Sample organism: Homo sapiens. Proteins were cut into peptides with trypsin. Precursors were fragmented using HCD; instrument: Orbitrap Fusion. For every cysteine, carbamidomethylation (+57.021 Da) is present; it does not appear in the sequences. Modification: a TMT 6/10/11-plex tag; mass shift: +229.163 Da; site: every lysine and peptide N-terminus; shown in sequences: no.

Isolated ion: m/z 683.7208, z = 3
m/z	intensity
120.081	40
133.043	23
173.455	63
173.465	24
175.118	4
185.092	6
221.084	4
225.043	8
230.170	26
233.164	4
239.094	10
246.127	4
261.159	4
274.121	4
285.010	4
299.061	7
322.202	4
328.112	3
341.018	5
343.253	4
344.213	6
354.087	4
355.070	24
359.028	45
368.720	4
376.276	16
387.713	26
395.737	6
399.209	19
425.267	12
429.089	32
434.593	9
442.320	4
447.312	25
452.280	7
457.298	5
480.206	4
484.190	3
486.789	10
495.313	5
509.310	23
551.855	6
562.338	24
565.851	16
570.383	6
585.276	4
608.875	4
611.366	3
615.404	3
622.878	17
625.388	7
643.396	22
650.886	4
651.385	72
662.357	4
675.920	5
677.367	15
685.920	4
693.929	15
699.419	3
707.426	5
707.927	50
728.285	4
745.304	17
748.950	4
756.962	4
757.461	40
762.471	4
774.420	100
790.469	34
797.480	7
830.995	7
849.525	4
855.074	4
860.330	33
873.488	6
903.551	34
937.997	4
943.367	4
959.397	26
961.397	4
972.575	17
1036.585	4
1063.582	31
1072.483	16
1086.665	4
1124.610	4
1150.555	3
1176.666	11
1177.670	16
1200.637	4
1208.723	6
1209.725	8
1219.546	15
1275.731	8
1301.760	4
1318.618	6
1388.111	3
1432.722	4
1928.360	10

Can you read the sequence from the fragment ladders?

With a charge of 3+, the precursor at m/z 683.7208 amounts to 2048.141 Da as a neutral molecule.

y series from the C-terminal end, starting value H2O + H+ (19.018):
y1 376.276: +357.258 = K(+229.16)
y2 447.312: +71.036 = A
y3 562.338: +115.026 = D
y4 677.367: +115.029 = D
y5 774.420: +97.053 = P
y6 873.488: +99.068 = V
From the last y ion up to MH+: 1175.66 = an unassigned stretch

Here is the b series, read from the N-terminus and starting from a proton (1.007):
b1 343.253: +342.246 = L/I with the terminal +229.16
b2 442.320: +99.067 = V
b4 643.396: +201.076 = possibly N + S
b5 790.469: +147.073 = F
b6 903.551: +113.082 = L/I
b7 1063.582: +160.031 = C(+57.02)
b8 1176.666: +113.084 = L/I
b9 1275.731: +99.065 = V

These singly charged ions give only part of the sequence: LV{201.076}FLCLVPDDAK. L is written for L/I.

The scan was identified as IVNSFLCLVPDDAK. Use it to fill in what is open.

NS weighs 201.075, for the gap of 201.076.
The peptide's calculated mass is 2048.138 Da.

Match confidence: almost certain
Fragment ions: 120.08 -> imm(F) | 133.04 -> imm(C(cam)) | 230.17 -> intact tag | 328.11 -> internal PDD | 343.25 -> b1 | 376.28 -> y1 | 387.71 -> y5 2+ | 442.32 -> b2 | 447.31 -> y2 | 562.34 -> y3 | 615.40 -> a4 | 625.39 -> b4-H2O | 643.40 -> b4 | 677.37 -> y4 | 762.47 -> a5 | 774.42 -> y5 | 790.47 -> b5 | 873.49 -> y6 | 903.55 -> b6 | 1063.58 -> b7 | 1176.67 -> b8 | 1177.67 -> b8 iso1 | 1275.73 -> b9